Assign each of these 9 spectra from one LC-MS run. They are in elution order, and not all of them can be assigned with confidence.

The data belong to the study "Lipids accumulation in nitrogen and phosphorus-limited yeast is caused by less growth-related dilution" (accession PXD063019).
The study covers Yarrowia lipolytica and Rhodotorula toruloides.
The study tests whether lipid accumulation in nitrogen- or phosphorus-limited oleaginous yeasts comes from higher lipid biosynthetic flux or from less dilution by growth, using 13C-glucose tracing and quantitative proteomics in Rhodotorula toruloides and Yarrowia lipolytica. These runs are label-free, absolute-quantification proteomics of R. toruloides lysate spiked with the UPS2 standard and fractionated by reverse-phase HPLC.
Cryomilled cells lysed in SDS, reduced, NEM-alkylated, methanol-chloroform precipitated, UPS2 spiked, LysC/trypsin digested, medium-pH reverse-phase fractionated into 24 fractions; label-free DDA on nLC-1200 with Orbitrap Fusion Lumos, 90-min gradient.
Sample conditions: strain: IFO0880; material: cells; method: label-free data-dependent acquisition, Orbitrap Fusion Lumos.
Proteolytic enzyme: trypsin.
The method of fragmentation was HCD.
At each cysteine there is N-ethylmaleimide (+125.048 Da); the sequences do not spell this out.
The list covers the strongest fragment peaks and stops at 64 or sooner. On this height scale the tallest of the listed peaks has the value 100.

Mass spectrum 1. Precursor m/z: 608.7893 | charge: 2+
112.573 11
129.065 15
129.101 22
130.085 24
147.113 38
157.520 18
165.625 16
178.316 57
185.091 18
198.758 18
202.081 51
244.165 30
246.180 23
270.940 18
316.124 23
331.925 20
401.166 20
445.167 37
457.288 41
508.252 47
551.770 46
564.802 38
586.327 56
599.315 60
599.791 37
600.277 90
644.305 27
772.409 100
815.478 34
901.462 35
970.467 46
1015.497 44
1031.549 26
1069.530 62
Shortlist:
1) NSNEWEGRPK - almost certain, 99%
Cleavages seen: 8 of 9; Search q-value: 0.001; Stretches of unproven order: G7-R8
Peak assignments:
  147.11 y(1) +K
  244.17 y(2) +P
  457.29 y(4) +GR
  586.33 y(5) +E
  772.41 y(6) +W
  901.46 y(7) +E
  1015.50 y(8) +N
  508.25 y(8)²⁺
  551.77 y(9)²⁺ +S
  202.08 b(2) +NS
  316.12 b(3) +N
  445.17 b(4) +E
  129.10 y(1)-H2O
  130.09 y(1)-NH3
  600.28 p-NH3²⁺

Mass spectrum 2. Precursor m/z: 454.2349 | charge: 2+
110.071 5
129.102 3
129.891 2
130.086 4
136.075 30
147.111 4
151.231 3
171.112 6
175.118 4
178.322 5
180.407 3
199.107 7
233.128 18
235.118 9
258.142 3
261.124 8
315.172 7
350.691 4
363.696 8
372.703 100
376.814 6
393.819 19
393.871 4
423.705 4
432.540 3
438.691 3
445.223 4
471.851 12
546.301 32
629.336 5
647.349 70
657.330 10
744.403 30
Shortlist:
1) YPTGTNVR - more likely than not, 75%
Peak assignments:
  175.12 y(1) +R
  546.30 y(5)
  647.35 y(6) +T
  744.40 y(7) +P
  372.70 y(7)²⁺
  261.12 b(2) +YP
  629.34 y(6)-H2O
  315.17 y(6)-H2O²⁺
  363.70 y(7)-H2O²⁺
  233.13 a(2)
  171.11 int. PT-CO
  199.11 int. PT
  136.08 Y immonium

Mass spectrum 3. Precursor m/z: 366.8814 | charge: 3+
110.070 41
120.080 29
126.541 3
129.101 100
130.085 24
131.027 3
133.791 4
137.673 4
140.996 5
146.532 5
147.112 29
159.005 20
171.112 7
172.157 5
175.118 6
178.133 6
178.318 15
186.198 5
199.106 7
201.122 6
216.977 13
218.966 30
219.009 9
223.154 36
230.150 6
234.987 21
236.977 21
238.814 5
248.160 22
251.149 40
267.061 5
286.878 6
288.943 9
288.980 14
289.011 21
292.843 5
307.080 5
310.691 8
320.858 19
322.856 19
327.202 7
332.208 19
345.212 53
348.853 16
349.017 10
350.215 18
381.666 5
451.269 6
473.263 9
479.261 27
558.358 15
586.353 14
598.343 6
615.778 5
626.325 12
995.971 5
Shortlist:
1) HIVEFKPTK - almost certain, 98%
Cleavages seen: 7 of 8; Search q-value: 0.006; Stretches of unproven order: H1-I2
Peak assignments:
  147.11 y(1) +K
  248.16 y(2) +T
  345.21 y(3) +P
  310.69 y(5)²⁺ +FK
  251.15 b(2) +HI
  350.22 b(3) +V
  479.26 b(4) +E
  626.33 b(5) +F
  129.10 y(1)-H2O
  130.09 y(1)-NH3
  230.15 y(2)-H2O
  327.20 y(3)-H2O
  332.21 b(3)-H2O
  223.15 a(2)
  171.11 int. PT-CO
  199.11 int. PT
  110.07 H immonium
  120.08 F immonium

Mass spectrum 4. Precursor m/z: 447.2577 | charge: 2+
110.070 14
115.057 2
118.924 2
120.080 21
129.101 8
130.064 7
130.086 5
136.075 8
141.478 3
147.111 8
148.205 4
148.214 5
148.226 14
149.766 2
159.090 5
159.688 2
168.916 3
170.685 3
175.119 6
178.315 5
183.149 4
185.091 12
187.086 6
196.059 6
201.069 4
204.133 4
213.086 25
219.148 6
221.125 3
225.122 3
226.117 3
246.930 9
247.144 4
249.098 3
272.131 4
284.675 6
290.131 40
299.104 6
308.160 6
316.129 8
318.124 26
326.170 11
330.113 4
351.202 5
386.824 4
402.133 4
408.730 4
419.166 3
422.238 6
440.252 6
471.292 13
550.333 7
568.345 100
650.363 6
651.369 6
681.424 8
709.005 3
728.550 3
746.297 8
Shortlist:
1) DPLPPQVK - about even, 60%
Peak assignments:
  147.11 y(1) +K
  471.29 y(4) +PQV
  568.35 y(5) +P
  284.68 y(5)²⁺
  681.42 y(6) +L
  213.09 b(2) +DP
  326.17 b(3) +L
  129.10 y(1)-H2O
  130.09 y(1)-NH3
  308.16 b(3)-H2O
  185.09 a(2)
  422.24 int. PPQV

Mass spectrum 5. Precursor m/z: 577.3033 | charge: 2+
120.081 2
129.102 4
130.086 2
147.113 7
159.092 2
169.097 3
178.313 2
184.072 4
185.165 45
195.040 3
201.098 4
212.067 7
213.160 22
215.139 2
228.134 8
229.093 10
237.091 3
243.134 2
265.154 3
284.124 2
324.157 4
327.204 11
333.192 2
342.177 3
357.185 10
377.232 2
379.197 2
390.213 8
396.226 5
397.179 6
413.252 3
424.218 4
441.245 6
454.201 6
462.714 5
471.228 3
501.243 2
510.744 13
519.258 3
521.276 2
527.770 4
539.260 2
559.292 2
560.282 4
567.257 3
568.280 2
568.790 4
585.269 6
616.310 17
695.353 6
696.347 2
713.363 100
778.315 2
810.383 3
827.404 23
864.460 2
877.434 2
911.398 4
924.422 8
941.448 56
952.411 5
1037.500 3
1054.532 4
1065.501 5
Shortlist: no peptide assigned

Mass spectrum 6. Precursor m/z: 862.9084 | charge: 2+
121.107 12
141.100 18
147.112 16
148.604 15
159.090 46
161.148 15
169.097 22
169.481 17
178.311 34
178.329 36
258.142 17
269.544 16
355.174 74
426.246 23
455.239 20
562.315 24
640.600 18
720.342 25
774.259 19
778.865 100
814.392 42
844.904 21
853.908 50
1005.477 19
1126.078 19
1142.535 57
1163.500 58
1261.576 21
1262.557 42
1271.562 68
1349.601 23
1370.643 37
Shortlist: not identified

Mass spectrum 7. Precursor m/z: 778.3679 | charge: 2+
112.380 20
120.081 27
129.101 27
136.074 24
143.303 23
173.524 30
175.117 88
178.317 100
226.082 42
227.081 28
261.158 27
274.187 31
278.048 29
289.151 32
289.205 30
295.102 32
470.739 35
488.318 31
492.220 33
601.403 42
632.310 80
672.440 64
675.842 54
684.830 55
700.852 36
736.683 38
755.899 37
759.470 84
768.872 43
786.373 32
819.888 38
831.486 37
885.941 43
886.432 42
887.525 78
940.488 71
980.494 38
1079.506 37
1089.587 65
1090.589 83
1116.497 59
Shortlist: none found

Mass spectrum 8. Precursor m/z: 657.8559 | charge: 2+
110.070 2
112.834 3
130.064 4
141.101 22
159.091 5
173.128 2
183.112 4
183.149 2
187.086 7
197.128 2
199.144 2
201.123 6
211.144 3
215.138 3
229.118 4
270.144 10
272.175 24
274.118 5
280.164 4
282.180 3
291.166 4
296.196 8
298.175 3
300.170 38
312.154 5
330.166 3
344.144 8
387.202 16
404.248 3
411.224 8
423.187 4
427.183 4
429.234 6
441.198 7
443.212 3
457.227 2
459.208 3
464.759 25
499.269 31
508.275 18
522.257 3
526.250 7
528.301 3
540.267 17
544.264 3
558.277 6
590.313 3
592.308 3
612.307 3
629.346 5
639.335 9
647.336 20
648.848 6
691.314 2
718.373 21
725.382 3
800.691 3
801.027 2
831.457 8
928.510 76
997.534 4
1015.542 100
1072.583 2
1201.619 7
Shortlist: no peptide assigned

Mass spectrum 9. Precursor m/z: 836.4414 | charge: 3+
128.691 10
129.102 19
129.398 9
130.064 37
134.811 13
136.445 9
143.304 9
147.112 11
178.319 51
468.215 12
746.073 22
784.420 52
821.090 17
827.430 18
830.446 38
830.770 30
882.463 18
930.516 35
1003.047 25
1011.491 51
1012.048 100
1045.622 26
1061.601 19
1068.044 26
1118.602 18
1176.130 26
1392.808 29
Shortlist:
1) GVDNVYTQHTPHLTETIDLLLK - highly likely, 90%
Cleavages seen: 10 of 21; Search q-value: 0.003; Stretches of unproven order: G1-V2, T7-T10, P11-L13, T14-D18
Peak assignments:
  147.11 y(1) +K
  1045.62 y(9)
  1392.81 y(12) +PHL
  930.52 y(16)²⁺
  1012.05 y(17)²⁺ +Y
  1061.60 y(18)²⁺ +V
  1118.60 y(19)²⁺ +N
  746.07 y(19)³⁺
  1176.13 y(20)²⁺ +D
  784.42 y(20)³⁺
  1011.49 b(18)²⁺
  1068.04 b(19)²⁺ +L
  1003.05 y(17)-H2O²⁺
  468.22 b(5)-NH3
  129.10 a(2)
  830.45 p-H2O³⁺
  830.77 p-NH3³⁺